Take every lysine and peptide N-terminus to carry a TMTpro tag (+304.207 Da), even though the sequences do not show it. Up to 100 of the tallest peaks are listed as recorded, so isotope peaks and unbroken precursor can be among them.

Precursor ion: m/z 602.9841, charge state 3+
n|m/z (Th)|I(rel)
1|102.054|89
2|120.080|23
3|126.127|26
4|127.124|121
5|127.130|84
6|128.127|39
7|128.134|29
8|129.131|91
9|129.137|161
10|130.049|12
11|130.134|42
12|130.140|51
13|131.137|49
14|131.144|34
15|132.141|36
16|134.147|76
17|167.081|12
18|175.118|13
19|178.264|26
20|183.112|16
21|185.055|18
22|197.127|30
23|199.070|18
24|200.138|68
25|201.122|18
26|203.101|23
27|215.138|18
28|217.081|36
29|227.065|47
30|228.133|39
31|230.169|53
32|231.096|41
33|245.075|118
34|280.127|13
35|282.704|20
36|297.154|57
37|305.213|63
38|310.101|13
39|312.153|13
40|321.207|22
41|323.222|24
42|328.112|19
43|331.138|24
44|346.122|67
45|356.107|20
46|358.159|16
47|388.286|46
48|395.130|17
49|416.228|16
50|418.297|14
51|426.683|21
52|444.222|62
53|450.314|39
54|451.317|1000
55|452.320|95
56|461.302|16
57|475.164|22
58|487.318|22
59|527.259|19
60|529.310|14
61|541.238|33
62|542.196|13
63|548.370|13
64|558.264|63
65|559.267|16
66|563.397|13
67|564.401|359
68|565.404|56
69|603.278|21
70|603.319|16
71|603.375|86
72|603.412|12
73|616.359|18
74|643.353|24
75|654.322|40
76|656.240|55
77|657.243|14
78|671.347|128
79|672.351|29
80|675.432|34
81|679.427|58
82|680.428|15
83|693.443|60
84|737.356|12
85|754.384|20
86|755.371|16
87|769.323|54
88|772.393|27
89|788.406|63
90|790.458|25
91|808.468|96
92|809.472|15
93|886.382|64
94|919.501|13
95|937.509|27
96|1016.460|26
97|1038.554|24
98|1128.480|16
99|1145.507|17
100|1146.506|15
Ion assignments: 451.317 [y1], 564.401 [y2], 129.137 [tag reporter], 127.124 [tag reporter], 245.075 [int ED], 808.468 [y4], 452.320 [y1 isotope], 129.131 [tag reporter], 102.054 [E immonium], 127.130 [tag reporter], 134.147 [tag reporter], 886.382 [b5], 305.213 [cleaved tag], 788.406 [b5-H3PO4], 679.427 [y3], 565.404 [y2 isotope], 130.140 [tag reporter], 131.137 [tag reporter], 227.065 [int ED-H2O], 130.134 [tag reporter], 128.127 [tag reporter], 132.141 [tag reporter], 217.081 [int ED-CO], 131.144 [tag reporter], 128.134 [tag reporter], 126.127 [tag reporter], 790.458 [y4-H2O], 487.318 [b2-H3PO4], 282.704 [y2++], 616.359 [b3-H3PO4], 358.159 [int DLE], 809.472 [y4 isotope], 680.428 [y3 isotope]
Rank 1: S[Phospho]LEGDLEDLK [strong, 95%]
Modified residues: phosphorylation on S1
Mass error: -0.2 ppm
Backbone bonds with an ion: 5 of 9
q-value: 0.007
Precursor neutral mass: 1805.930 Da
Order not shown by the fragments: S1-D5

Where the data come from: Experimental condition: fraction: 5. Proteolytic enzyme: trypsin. Fragmentation was done with HCD.